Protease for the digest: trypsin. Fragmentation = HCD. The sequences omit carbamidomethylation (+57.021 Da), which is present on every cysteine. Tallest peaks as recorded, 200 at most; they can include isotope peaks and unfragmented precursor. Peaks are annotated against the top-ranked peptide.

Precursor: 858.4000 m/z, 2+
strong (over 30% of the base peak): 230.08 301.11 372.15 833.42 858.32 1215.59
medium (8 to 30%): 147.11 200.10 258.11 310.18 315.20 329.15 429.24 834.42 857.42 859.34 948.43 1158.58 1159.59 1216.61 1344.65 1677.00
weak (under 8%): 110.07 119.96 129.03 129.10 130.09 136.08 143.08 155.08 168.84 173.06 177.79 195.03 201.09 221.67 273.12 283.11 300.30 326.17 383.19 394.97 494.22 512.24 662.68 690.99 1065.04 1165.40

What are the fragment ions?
[(147.11, "y1 +K"), (315.20, "y3 +PA"), (429.24, "y4 +N"), (833.42, "y8"), (948.43, "y9 +D"), (1158.58, "y11 +PL"), (1215.59, "y12 +G"), (1344.65, "y13 +E"), (173.06, "b1 +[Carbamyl]-E"), (230.08, "b2 +G"), (301.11, "b3 +A"), (372.15, "b4 +A"), (129.10, "y1-H2O"), (130.09, "y1-NH3"), (283.11, "b3-H2O"), (273.12, "a3"), (143.08, "internal AA"), (155.08, "internal GP"), (200.10, "internal GAA"), (201.09, "internal AE"), (258.11, "internal AEG"), (326.17, "internal PLD"), (329.15, "internal GAAE"), (383.19, "internal GPLD"), (136.08, "imm(Y)"), (834.42, "y8 M+1"), (1159.59, "y11 M+1")]

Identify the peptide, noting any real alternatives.
1. [Carbamyl]-EGAAEGPLDPSGYNPAK (secure, 99%)

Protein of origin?
DNA ligase 1 (LIG1, P18858), residues 254 to 270.

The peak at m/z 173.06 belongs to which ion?
m/z 173.06 = b1; the first residue (E), charge 1+.

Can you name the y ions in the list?
y1, y3, y4, y8, y9, y11, y12 and y13.